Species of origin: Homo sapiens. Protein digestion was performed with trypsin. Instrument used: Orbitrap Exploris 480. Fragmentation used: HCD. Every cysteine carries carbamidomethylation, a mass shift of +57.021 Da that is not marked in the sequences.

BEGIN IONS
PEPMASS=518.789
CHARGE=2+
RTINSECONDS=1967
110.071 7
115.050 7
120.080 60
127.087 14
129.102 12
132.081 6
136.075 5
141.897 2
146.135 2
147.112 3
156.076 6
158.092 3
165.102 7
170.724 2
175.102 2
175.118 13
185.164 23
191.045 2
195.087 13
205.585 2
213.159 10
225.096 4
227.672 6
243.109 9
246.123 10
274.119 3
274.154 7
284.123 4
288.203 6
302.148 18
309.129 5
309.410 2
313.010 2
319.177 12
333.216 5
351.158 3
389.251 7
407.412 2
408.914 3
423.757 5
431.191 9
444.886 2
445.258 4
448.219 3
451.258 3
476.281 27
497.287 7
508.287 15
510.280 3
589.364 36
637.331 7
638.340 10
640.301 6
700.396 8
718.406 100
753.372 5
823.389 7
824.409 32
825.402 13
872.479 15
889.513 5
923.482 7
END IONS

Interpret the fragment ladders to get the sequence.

Precursor m/z 518.789, charge 2+, neutral mass 1035.563 Da.

The y-ion series, read from the C-terminus, with a start of 19.018 (water plus a proton):
y1 175.118: +156.100 = R
y2 288.203: +113.085 = L/I
y3 389.251: +101.048 = T
y4 476.281: +87.030 = S
y5 589.364: +113.083 = L/I
y6 718.406: +129.042 = E
y7 889.513: +171.107 = K(+43.01)
From: last y ion; to: whole peptide (MH+); difference: 147.06 = F

b ladder from the N-terminus, baseline proton = 1.007:
b ion 319.177: +318.170 = a gap of unknown composition
b ion 448.219: +129.042 = E

The peptide matched here is FK(carb)ELSTLR; its mass is calculated as 1035.571 Da. The mass differences alone cannot distinguish L from I.

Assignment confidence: 0.90
Peak annotations: 175.118 y1; 288.203 y2; 389.251 y3; 476.281 y4; 589.364 y5; 718.406 y6; 889.513 y7; 445.258 y7(2+); 319.177 b2; 448.219 b3; 158.092 y1-NH3; 700.396 y6-H2O; 872.479 y7-NH3; 302.148 b2-NH3; 431.191 b3-NH3; 510.280 prec-NH3(2+); 120.080 imm. F